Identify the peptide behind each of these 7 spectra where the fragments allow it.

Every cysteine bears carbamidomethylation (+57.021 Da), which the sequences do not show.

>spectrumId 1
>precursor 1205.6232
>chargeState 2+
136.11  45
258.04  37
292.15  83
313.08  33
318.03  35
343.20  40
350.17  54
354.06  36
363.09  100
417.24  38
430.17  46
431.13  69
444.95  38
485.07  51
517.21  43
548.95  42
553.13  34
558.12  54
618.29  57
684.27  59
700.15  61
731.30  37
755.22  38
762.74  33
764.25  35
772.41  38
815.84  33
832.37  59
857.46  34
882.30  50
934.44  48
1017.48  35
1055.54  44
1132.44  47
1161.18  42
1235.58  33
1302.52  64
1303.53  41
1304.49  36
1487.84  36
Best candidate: YQALGEMMALGLDNATLTSLGIK
P(correct): 0.90
Formula: C105H176N26O34S2
Protein: demethylphylloquinone reductase (Tery_3661, Q10YF1)
Neutral mass: 2409.232 Da
What each peak is:
y4 430.17
y5 517.21
y6 618.29
y7 731.30
y8 832.37
y10 1017.48
y11 1132.44
y13 1302.52
b2 292.15
b3 363.09
y13 iso1 1303.53

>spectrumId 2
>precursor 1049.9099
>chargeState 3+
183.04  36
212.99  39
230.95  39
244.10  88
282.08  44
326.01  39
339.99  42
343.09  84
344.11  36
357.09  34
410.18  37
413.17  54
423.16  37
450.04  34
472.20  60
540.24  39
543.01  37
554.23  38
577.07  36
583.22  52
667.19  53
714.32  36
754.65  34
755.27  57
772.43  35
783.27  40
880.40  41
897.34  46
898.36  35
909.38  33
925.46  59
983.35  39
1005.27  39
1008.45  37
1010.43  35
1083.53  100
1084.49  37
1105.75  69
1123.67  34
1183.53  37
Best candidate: ETIPIAQGSILMVQNNQQVSAGIVLAEVPK
P(correct): 0.90
Formula: C138H235N37O44S
Protein: DNA-directed RNA polymerase subunit beta' (rpoC2, Q110H3)
Neutral mass: 3146.708 Da
What each peak is:
y2 244.10
y3 343.09
y4 472.20
y7 755.27
y9 925.46
y11 1083.53
b2 230.95
b5 554.23
b9 897.34
b10 1010.43
b11 1123.67
b18++ 983.35
b2-H2O 212.99
b4-H2O 423.16
y11 iso1 1084.49

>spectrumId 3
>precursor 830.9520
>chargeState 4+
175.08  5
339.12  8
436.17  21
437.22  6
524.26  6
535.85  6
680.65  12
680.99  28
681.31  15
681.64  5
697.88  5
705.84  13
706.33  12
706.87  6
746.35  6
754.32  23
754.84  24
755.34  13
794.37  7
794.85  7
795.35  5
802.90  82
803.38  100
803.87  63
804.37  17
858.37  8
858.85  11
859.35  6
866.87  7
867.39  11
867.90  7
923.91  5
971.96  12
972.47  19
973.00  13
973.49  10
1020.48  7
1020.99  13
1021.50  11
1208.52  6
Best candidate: YDFQGPPSLEFPPLQPPPPITRPIPPAPVR
P(correct): 0.90
Formula: C159H238N38O40
Protein: Uncharacterized protein (Tery_4045, Q10XG5)
Neutral mass: 3319.779 Da
What each peak is:
y1 175.08
y13++ 705.84
y14++ 754.84
y15++ 803.38
y15+++ 535.85
y16++ 867.39
y17++ 923.91
y18++ 972.47
y19++ 1020.99
y19+++ 680.99
b15++ 858.85

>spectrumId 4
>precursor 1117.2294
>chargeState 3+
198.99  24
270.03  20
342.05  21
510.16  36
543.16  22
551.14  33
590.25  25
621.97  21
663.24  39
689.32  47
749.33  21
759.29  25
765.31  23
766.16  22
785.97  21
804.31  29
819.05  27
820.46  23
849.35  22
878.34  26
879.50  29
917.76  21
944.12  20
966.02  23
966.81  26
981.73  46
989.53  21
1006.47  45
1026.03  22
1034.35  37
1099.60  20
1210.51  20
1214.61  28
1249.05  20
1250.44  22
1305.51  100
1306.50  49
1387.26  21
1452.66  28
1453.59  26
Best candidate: not identified
Neutral mass: 3348.666 Da

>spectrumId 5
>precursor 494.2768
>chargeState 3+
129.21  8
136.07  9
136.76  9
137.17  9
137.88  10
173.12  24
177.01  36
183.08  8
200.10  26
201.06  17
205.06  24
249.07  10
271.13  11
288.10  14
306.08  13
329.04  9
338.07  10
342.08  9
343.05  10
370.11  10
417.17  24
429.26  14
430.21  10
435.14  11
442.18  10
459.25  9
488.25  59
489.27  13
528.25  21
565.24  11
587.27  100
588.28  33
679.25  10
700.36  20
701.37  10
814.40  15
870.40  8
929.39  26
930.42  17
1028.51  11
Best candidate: no peptide assigned
Neutral mass: 1479.809 Da

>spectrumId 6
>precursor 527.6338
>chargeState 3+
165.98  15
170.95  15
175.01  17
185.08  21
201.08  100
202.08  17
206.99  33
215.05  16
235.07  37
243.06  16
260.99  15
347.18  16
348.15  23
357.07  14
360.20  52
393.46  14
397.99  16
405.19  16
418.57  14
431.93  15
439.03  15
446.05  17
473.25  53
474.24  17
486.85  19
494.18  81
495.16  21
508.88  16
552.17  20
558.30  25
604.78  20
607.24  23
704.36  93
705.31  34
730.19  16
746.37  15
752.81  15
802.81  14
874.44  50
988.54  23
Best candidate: DLMSFLGLPLPHLK
P(correct): 0.80
Neutral mass: 1579.880 Da
What each peak is:
y4 494.18
y5 607.24
y6 704.36
y8 874.44
b3 360.20
b8++ 439.03
y2-NH3 243.06
a2 201.08
y4 iso1 495.16
y6 iso1 705.31

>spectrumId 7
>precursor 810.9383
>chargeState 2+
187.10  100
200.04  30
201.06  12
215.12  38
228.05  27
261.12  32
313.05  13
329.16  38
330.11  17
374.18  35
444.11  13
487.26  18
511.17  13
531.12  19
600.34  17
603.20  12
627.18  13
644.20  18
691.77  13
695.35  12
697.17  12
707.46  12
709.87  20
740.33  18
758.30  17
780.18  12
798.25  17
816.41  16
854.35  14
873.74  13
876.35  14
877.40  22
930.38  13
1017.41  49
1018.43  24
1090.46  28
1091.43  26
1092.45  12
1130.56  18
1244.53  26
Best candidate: no reliable match
Neutral mass: 1619.862 Da

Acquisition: Sample species: Trichodesmium erythraeum IMS101. The proteins underwent trypsin digestion. Acquisition was done on Orbitrap Fusion. The fragment scans are low resolution (about ±0.5 m/z).